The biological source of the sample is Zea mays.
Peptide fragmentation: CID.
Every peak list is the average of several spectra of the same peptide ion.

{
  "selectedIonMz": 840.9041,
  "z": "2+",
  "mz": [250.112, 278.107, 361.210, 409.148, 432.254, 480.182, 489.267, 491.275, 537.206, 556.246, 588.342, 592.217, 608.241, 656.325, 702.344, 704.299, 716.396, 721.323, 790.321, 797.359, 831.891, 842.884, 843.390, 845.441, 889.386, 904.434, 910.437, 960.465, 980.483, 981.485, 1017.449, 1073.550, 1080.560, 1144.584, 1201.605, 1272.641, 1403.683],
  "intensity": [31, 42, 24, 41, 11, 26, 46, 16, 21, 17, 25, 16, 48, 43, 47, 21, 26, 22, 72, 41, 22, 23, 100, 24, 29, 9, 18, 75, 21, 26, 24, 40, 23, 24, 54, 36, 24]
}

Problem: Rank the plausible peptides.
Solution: NYMAGALDEQVGASVR 99%

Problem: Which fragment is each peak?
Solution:
- 361.210: y3
- 432.254: y4
- 489.267: y5
- 588.342: y6
- 716.396: y7
- 845.441: y8
- 960.465: y9
- 1073.550: y10
- 1144.584: y11
- 1201.605: y12
- 1272.641: y13
- 1403.683: y14
- 702.344: y14++
- 278.107: b2
- 409.148: b3
- 480.182: b4
- 537.206: b5
- 608.241: b6
- 721.323: b7
- 704.299: b7-NH3
- 250.112: a2
- 831.891: prec-H2O++

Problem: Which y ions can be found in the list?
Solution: y3, y4, y5, y6, y7, y8, y9, y10, y11, y12, y13 and y14.

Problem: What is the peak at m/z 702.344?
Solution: m/z 702.344 = y14++; the last 14 residues (MAGALDEQVGASVR), charge 2+.